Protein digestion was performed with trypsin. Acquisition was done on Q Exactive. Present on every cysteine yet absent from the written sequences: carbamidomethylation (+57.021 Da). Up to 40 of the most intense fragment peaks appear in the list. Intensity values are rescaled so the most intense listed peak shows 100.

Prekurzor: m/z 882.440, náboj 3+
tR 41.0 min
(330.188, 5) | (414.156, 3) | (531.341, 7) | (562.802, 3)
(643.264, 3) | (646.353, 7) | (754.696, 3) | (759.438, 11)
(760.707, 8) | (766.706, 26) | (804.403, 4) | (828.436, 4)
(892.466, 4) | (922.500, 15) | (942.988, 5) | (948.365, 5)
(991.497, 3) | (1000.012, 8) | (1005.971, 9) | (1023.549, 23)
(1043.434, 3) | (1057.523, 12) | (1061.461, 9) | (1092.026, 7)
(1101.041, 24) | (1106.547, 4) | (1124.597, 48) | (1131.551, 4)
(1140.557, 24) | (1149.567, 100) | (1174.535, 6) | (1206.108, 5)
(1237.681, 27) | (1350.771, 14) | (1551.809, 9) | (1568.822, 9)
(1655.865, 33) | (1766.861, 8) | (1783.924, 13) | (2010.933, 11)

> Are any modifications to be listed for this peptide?
Yes, dioxidation on W11.

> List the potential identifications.
FSLPSDNTQSW(diox)LLTTYLDKDLR
Match probability: 0.90

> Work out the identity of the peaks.
1149.567 y19(2+), 1124.597 y9, 1655.865 y13, 1237.681 y10, 1101.041 y18(2+), 1140.557 y19-H2O(2+), 1023.549 y8, 922.500 y7, 1350.771 y11, 1783.924 y14, 1057.523 y17(2+), 759.438 y6, 1568.822 y12, 1551.809 y12-NH3, 1000.012 y16(2+), 646.353 y5, 1092.026 y18-H2O(2+), 942.988 y15(2+), 1206.108 y20(2+), 892.466 y14(2+), 828.436 y13(2+), 804.403 y20(3+), 991.497 y16-NH3(2+), 562.802 y9(2+), 643.264 PSDNTQ internal